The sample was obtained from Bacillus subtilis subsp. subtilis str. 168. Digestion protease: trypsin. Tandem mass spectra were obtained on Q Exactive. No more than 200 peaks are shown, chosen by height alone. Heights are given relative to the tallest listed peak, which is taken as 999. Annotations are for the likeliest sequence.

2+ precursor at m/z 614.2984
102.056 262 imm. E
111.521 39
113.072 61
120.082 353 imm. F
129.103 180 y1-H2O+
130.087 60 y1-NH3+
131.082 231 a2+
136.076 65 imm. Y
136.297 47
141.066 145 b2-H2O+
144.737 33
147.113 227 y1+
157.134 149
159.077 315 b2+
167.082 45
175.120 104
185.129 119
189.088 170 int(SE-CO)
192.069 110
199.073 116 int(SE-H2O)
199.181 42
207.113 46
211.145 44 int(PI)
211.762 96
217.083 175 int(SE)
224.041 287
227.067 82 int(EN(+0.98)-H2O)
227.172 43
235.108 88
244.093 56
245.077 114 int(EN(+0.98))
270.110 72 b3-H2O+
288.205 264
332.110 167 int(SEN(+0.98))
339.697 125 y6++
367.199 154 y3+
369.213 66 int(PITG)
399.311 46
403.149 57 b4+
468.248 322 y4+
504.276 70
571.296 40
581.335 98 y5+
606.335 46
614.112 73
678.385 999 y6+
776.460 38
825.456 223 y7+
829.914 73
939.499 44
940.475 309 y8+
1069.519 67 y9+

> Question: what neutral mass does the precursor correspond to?
M = (m/z − 1.00728) × 2 = 1226.582 Da.

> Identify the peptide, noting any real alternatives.
ASEN(+0.98)FPITGYK
ID confidence: 0.99